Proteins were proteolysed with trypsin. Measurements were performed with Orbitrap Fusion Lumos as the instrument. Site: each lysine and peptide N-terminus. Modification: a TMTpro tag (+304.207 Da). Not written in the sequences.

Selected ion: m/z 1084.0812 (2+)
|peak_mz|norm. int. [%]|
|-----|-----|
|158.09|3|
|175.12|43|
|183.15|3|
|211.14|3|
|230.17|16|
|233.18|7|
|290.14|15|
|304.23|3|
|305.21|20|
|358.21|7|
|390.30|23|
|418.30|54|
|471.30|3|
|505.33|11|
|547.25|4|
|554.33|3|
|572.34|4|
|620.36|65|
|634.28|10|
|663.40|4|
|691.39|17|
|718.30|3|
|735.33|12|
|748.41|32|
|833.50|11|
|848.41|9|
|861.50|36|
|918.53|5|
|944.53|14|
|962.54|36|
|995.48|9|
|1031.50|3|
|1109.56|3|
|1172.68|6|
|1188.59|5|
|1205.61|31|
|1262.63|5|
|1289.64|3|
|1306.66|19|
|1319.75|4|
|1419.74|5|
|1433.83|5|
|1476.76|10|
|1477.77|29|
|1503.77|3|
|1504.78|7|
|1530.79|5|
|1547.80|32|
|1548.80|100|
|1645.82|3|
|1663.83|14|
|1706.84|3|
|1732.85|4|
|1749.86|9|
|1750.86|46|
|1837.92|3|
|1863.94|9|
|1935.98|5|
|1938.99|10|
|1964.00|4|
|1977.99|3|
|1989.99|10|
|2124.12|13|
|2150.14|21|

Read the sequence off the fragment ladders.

Converting the precursor at m/z 1084.0812 (2+) to neutral mass gives 2166.148 Da.

In the y series, reading runs from the C-terminus and begins at water plus a proton (19.018):
y1 175.12: +156.10 = R
y2 290.14: +115.02 = D
y4 547.25: +257.11 = a gap, perhaps A + W, or E + Q
y5 634.28: +87.03 = S
y6 735.33: +101.05 = T
y7 848.41: +113.08 = L/I
y8 995.48: +147.07 = F
y10 1205.61: +210.13 = a gap, perhaps L/I + P
y11 1306.66: +101.05 = T
y12 1419.74: +113.08 = L/I
y13 1476.76: +57.02 = G
y14 1547.80: +71.04 = A
y16 1749.86: +202.06 = a gap, perhaps A + M, or C + V, or D + S
From the last y ion to the whole peptide (MH+): 417.30 = L/I with the terminal +304.21

b series | from N-terminus | start H+ (1.007):
b1 418.30: +417.29 = L/I with the terminal +304.21
b2 505.33: +87.03 = S
b3 620.36: +115.03 = D
b4 691.39: +71.03 = A
b5 748.41: +57.02 = G
b6 861.50: +113.09 = L/I
b7 962.54: +101.04 = T
b9 1172.68: +210.14 = a gap, perhaps L/I + P
b10 1319.75: +147.07 = F

That gives LSDAGLT{210.14}FLTS{257.11}DR; these steps do not settle the rest. L stands for leucine or isoleucine, which have the same mass.

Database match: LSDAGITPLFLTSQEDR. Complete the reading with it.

Gap 210.14 -> PL (210.137)
Gap 257.11 -> QE (257.101)
The peptide's calculated mass is 2166.149 Da.

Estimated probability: 99%
Peak labels: 158.09 -> y1-NH3, 175.12 -> y1, 183.15 -> internal PL-CO, 211.14 -> internal PL, 290.14 -> y2, 305.21 -> whole tag, 358.21 -> internal PLF, 390.30 -> a1, 418.30 -> b1, 471.30 -> internal PLFL, 505.33 -> b2, 547.25 -> y4, 572.34 -> internal PLFLT, 620.36 -> b3, 634.28 -> y5, 663.40 -> a4, 691.39 -> b4, 718.30 -> y6-NH3, 735.33 -> y6, 748.41 -> b5, 833.50 -> a6, 848.41 -> y7, 861.50 -> b6, 944.53 -> b7-H2O, 962.54 -> b7, 995.48 -> y8, 1172.68 -> b9, 1188.59 -> y10-NH3, 1205.61 -> y10, 1289.64 -> y11-NH3, 1306.66 -> y11, 1319.75 -> b10, 1419.74 -> y12, 1476.76 -> y13, 1547.80 -> y14, 1749.86 -> y16